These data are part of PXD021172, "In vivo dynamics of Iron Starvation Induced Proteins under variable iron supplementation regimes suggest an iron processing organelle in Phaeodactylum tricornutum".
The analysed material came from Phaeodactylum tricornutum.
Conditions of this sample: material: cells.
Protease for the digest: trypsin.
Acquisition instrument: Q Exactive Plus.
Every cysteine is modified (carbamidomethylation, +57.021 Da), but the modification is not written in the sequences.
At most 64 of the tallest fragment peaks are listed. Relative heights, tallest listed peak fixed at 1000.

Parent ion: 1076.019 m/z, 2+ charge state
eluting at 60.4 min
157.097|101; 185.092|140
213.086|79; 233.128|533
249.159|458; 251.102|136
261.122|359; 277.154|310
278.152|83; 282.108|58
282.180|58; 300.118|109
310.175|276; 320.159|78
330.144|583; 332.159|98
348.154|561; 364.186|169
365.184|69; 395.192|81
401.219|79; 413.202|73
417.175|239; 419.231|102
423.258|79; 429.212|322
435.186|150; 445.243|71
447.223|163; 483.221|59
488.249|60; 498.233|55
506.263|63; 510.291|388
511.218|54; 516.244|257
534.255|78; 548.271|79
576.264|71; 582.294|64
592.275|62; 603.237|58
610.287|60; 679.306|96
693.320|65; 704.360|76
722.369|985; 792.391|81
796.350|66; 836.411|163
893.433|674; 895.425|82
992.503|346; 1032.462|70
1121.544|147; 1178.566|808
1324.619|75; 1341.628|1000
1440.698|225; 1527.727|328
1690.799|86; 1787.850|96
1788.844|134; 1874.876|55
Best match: LYSPYSVYGEVGNPDSLYK
ID confidence: confident
Alternatives: -
Chemical formula: C100H143N21O32 | Monoisotopic mass: 2150.0208 Da | Cleavages seen: 15 of 18 | Organism: Phaeodactylum tricornutum
Fragment ions: 157.10 internal VG; 185.09 internal SP; 213.09 internal PD; 233.13 internal PY-CO; 249.16 a2; 251.10 internal YS; 261.12 internal PY; 277.15 b2; 282.11 internal PDS-H2O; 300.12 internal PDS; 310.18 y2; 320.16 internal VYG; 330.14 internal YSP-H2O; 348.15 internal YSP; 364.19 b3; 413.20 internal PDSL; 423.26 y3; 435.19 internal SPYS; 447.22 internal PYSV; 510.29 y4; 511.22 internal YSPY; 576.26 internal PDSLY; 610.29 internal PYSVY; 693.32 b6-H2O; 704.36 y6-H2O; 722.37 y6; 792.39 b7-H2O; 836.41 y7; 893.43 y8; 992.50 y9; 1121.54 y10; 1178.57 y11; 1341.63 y12; 1440.70 y13; 1527.73 y14; 1690.80 y15; 1787.85 y16; 1788.84 y16 isotope; 1874.88 y17